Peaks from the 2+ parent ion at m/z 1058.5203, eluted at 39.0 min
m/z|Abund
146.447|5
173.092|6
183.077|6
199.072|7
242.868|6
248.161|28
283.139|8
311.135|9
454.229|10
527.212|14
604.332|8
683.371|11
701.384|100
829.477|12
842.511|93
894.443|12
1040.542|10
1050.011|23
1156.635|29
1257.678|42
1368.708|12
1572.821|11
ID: EAGASEWQTVNNKPIQDTK
Certainty: probable
Modified residues: none; Elemental formula: C90H142N26O33; Monoisotopic mass: 2115.0233 Da; Intensity explained: 72%; Bonds covered: 7 of 18; Observed mass: 2115.026 Da; Order not fixed by the main ion series: E1-A4, S5-Q8, V10-N12, I15-D17, T18-K19
Fragment matches:
  701.384 y6
  1257.678 y11
  1156.635 y10
  248.161 y2
  1050.011 p-NH3^2
  527.212 b6-H2O
  1368.708 y12-NH3
  894.443 y15^2
  829.477 y7
  683.371 y6-H2O
  454.229 internal PIQD
  1040.542 y9-NH3
  311.135 b4-H2O
  604.332 y5
  183.077 b2-H2O
  173.092 a2

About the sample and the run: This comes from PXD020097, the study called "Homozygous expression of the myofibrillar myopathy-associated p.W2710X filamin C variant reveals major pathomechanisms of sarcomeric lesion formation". Biological source: Mus musculus. The protease used was trypsin. Instrument: Q Exactive.